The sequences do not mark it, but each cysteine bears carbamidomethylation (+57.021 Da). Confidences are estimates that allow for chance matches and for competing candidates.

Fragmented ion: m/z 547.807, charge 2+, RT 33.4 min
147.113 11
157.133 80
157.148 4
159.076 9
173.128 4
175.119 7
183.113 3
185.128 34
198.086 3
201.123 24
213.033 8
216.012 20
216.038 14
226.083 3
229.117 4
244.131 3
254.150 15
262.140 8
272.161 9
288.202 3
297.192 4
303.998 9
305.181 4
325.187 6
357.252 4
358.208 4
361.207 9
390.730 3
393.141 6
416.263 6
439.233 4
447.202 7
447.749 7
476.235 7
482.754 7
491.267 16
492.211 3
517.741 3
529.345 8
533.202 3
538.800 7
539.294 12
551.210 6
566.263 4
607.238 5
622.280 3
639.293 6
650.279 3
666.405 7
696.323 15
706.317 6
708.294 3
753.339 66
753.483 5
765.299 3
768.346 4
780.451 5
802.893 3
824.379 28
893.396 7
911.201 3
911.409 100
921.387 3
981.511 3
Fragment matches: 175.119 is y1 +R; 288.202 is y2 +I; 416.263 is y3 +Q; 529.345 is y4 +L; 666.405 is y5 +H; 780.451 is y6 +N; 390.730 is y6²⁺; 447.749 is y7²⁺ +N; 981.511 is y8 +S; 491.267 is y8²⁺; 201.123 is b2 +LS; 566.263 is b5 +NNH; 325.187 is y5-NH3²⁺; 439.233 is y7-NH3²⁺; 482.754 is y8-NH3²⁺; 183.113 is b2-H2O; 173.128 is a2; 538.800 is p-H2O²⁺; 539.294 is p-NH3²⁺
Putative IDs:
#1 LSNNHLQIR	firm, 99%
PTMs: none | Formula: C46H79N17O14 | Intensity explained: 20% | Cleavages seen: 8 of 8 | Cleavage: one end was not made by the enzyme | Order not fixed by the main ion series: none

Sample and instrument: The sample originates from Danio rerio. Sample conditions: material: photoreceptor outer segments (retina); genotype: bbs1 knockout; time: adult, 5 months; extract: sucrose gradient enriched outer segments. Proteins were digested with trypsin. Acquired on Q Exactive HF with HCD.